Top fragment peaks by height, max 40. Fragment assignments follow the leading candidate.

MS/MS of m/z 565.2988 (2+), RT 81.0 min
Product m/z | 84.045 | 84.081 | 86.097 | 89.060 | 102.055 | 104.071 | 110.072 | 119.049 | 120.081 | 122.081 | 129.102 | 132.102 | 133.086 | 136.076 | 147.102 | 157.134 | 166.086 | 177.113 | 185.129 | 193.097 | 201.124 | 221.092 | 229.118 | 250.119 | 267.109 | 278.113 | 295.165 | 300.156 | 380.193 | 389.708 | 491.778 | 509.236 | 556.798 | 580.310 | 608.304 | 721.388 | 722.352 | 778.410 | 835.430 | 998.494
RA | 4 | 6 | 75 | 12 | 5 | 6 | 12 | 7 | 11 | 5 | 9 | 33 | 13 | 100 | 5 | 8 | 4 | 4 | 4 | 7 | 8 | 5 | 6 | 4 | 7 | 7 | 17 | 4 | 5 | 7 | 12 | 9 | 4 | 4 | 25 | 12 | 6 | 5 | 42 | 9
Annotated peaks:
* 84.05 = E-H2O immonium
* 86.10 = L/I immonium
* 102.06 = E immonium
* 110.07 = H immonium
* 132.10 = y1
* 136.08 = Y immonium
* 193.10 = GY-CO internal
* 201.12 = EV-CO internal
* 221.09 = GY internal
* 229.12 = EV internal
* 267.11 = b2
* 278.11 = GGY internal
* 295.17 = y2
* 380.19 = b3
* 389.71 = b7^2
* 509.24 = b4
* 580.31 = a5
* 608.30 = b5
* 721.39 = b6
* 778.41 = b7
* 835.43 = b8
* 998.49 = b9
Candidate peptides:
* HEIEVIGGYL (secure, 99%)
Mods: none | Calculated monoisotopic mass: 1128.5815 Da | Precursor error: +1.3 ppm | From protein: Taperin (TPRN, Q4KMQ1) | Residues: 550-559 | Residues the ladder does not order: H1-E2

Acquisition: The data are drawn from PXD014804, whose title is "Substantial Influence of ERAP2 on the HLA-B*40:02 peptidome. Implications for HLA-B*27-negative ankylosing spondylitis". The biological material was derived from Homo sapiens. The sample: strain: HMy2.C1R transfected with HLA-B*40:02; material: B lymphoblastoid cells; extract: HLA class I-bound peptides (W6/32 immunoaffinity, acid elution). The peptides were not produced by a protease digestion step. The instrument in this experiment was Q Exactive; ions were fragmented by HCD.